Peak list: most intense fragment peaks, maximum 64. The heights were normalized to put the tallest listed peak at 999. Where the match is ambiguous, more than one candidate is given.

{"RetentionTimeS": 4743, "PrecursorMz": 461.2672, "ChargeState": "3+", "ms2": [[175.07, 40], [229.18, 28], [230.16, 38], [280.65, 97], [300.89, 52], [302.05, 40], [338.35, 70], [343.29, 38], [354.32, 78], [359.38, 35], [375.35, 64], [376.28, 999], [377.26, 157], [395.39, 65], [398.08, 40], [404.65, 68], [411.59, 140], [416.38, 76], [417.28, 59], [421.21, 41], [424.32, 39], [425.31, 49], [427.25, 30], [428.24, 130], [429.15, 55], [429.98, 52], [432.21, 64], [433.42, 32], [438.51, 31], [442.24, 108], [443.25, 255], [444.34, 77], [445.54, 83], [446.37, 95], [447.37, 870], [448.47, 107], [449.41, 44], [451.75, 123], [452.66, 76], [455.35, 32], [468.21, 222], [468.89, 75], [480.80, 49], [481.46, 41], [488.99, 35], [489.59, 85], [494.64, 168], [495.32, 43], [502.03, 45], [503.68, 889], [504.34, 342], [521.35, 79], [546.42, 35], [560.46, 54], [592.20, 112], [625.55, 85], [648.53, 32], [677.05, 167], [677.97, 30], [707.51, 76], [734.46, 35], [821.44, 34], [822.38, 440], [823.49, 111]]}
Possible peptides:
1. [TMT6plex]-SFGWDLAK[TMT6plex] (0.99)
PTMs: a TMT 6/10/11-plex tag on the N-terminus and a TMT 6/10/11-plex tag on K8
Calculated monoisotopic mass: 1380.7807 Da
Error: -0.7 ppm
Matched intensity: 56%
Backbone bonds with an ion: 5 of 7
Protein match: Circadian clock oscillator protein KaiC (kaiC, Q79PF4)
Organism: Synechococcus elongatus
Residues the ladder does not order: S1-G3
Assignments:
y(1)+: 376.28
b(7)++: 503.68
y(2)+: 447.37
b(5)+: 822.38
b(6)++: 468.21
y(1)+ M+1: 377.26
b(5)++: 411.59
b(5)+ M+1: 823.49
y(2)+ M+1: 448.47
y(3)++: 280.65
b(2)-H2O+: 446.37
b(3)+: 521.35
b(4)+: 707.51
y(4)++: 338.35
y(3)+: 560.46

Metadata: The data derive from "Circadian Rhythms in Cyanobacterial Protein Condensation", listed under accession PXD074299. The sample was prepared from Synechococcus elongatus PCC 7942 = FACHB-805. Digestion: trypsin. The peptide ions were fragmented by CID; the mass spectrometer was Orbitrap Fusion Lumos. Expect fragment mass errors of up to 0.5 m/z.